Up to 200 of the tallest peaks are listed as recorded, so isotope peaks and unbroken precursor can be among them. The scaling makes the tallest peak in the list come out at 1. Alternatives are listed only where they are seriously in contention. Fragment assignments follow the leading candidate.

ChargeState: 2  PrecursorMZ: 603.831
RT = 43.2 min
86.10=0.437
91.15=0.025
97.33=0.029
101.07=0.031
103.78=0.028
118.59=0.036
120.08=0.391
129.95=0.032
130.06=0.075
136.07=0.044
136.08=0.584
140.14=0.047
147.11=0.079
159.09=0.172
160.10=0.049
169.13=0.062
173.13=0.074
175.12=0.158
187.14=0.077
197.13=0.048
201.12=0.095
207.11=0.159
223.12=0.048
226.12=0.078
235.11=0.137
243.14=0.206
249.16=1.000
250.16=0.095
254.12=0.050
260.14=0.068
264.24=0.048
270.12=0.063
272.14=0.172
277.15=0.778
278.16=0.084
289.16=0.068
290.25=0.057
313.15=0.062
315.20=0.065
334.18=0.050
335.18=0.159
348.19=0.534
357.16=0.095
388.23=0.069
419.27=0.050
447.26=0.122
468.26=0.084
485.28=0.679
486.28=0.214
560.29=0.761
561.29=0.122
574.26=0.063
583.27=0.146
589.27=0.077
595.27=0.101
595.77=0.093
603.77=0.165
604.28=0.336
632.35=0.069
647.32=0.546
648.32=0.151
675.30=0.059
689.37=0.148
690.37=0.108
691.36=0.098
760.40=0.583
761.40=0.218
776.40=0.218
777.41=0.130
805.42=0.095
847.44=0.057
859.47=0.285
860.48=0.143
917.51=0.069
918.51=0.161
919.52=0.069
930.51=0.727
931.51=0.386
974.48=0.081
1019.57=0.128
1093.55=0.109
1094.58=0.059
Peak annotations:
- imm. L/I, 86.10
- imm. Q, 101.07
- imm. Y, 136.08
- y1, 147.11
- int IS-CO, 173.13
- int IS, 201.12
- int YA-CO, 207.11
- int PQ, 226.12
- int YA, 235.11
- a2, 249.16
- a2 M+1, 250.16
- y5-NH3(2+), 272.14
- b2, 277.15
- b2 M+1, 278.16
- int SPQ, 313.15
- int YAV, 334.18
- y3, 335.18
- b3, 348.19
- int PQM, 357.16
- a4, 419.27
- b4, 447.26
- y5, 560.29
- y5 M+1, 561.29
- y6, 647.32
- y6 M+1, 648.32
- y7, 760.40
- y7 M+1, 761.40
- y8, 859.47
- y8 M+1, 860.48
- y9, 930.51
- y9 M+1, 931.51
Interpretation: IYAVISPQMGK
Estimated confidence: near certain, 99%
Explained intensity: 61%
Backbone bonds with an ion: 7 of 10
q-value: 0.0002
Measured neutral mass: 1205.647 Da

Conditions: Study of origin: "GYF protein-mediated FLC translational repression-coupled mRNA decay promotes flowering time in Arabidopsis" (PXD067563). The sample is from Arabidopsis thaliana. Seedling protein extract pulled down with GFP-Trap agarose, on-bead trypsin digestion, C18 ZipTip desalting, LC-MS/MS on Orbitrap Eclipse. The sample: material: seedlings; time: 1 week old; genotype: gyf-1 complemented with pGYF1-GYF1-GFP; treatment: GFP-Trap pull-down; extract: GFP-Trap immunoprecipitate, on-bead digest. Proteins were cut into peptides with trypsin. MS/MS on Orbitrap Eclipse, fragmentation by HCD.